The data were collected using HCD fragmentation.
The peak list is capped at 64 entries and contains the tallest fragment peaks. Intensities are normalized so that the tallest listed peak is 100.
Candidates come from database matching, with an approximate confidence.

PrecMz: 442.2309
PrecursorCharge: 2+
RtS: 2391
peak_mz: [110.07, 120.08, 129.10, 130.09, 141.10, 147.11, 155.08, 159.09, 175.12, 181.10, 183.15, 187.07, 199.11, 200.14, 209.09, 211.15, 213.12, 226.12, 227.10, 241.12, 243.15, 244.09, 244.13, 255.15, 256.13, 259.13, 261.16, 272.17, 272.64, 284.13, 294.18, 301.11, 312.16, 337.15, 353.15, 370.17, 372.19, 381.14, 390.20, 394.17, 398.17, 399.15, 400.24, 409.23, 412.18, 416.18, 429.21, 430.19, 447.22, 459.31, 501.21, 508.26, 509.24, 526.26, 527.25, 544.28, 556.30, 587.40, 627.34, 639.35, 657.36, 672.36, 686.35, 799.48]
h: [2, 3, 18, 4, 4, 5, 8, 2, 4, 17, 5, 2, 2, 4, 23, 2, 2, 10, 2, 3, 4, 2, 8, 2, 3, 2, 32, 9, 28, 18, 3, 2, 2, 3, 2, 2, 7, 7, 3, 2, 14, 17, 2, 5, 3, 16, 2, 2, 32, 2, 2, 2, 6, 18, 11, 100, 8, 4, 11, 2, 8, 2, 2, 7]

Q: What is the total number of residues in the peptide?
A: Peptide length = 8 residues.

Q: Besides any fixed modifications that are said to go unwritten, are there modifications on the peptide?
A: No, none.

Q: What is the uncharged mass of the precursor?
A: Neutral mass: 882.447 Da; formula: (m/z − 1.00728) × 2.

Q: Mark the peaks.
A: 129.10 -> y1-H2O; 130.09 -> y1-NH3; 147.11 -> y1; 155.08 -> internal PG; 183.15 -> internal PL-CO; 187.07 -> internal GE; 199.11 -> a2; 209.09 -> b2-H2O; 211.15 -> internal PL; 227.10 -> b2; 243.15 -> y2-H2O; 244.09 -> internal EN; 244.13 -> y2-NH3; 261.16 -> y2; 272.64 -> y5++; 284.13 -> internal PGE; 301.11 -> internal GEN; 372.19 -> y3-H2O; 390.20 -> y3; 398.17 -> internal PGEN; 429.21 -> y4-H2O; 430.19 -> y4-NH3; 447.22 -> y4; 526.26 -> y5-H2O; 527.25 -> y5-NH3; 544.28 -> y5; 639.35 -> y6-H2O; 657.36 -> y6

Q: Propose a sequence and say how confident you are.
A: EPLPGENK [0.99]